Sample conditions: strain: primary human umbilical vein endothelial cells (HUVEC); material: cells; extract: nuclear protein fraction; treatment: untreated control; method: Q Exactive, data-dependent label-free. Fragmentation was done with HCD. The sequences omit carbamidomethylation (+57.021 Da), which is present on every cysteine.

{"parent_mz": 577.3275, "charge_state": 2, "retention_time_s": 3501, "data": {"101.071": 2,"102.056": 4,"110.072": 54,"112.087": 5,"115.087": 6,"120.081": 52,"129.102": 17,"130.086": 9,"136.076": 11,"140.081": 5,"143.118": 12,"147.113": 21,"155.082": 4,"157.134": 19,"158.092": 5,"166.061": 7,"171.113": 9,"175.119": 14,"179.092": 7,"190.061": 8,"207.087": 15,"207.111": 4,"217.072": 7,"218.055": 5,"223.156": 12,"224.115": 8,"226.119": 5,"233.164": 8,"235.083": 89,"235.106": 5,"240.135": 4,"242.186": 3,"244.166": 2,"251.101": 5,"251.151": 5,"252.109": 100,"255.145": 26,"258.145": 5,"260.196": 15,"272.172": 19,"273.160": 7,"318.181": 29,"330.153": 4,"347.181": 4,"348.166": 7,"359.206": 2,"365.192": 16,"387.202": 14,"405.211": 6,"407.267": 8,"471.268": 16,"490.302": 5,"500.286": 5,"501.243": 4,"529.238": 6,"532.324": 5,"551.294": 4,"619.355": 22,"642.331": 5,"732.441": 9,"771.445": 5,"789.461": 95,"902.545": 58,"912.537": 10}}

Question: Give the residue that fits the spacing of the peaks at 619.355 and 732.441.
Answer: Difference 113.086, in line with leucine or isoleucine (L/I) (residue mass 113.084).

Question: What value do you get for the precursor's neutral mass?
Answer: 1152.640 Da; that is (m/z − 1.00728) times 2.

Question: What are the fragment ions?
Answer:
* 110.072 = imm. H
* 112.087 = imm. R-17
* 120.081 = imm. F
* 143.118 = internal IG-28
* 158.092 = y1-17
* 171.113 = internal IG
* 175.119 = y1
* 207.111 = internal SF-28
* 223.156 = internal HI-28
* 224.115 = a2
* 235.083 = b2-17
* 235.106 = internal SF
* 240.135 = internal GIS-18
* 251.151 = internal HI
* 252.109 = b2
* 255.145 = y2-17
* 258.145 = internal GIS
* 272.172 = y2
* 347.181 = b3-18
* 348.166 = b3-17
* 365.192 = b3
* 405.211 = internal GISF
* 532.324 = y4
* 619.355 = y5
* 732.441 = y6
* 771.445 = y7-18
* 789.461 = y7
* 902.545 = y8

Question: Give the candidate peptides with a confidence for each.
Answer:
- NHIGISFIPR (secure, 99%)

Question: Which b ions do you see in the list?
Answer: b2 and b3.

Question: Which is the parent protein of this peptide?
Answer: Filamin-B (FLNB, O75369), residues 1960 to 1969.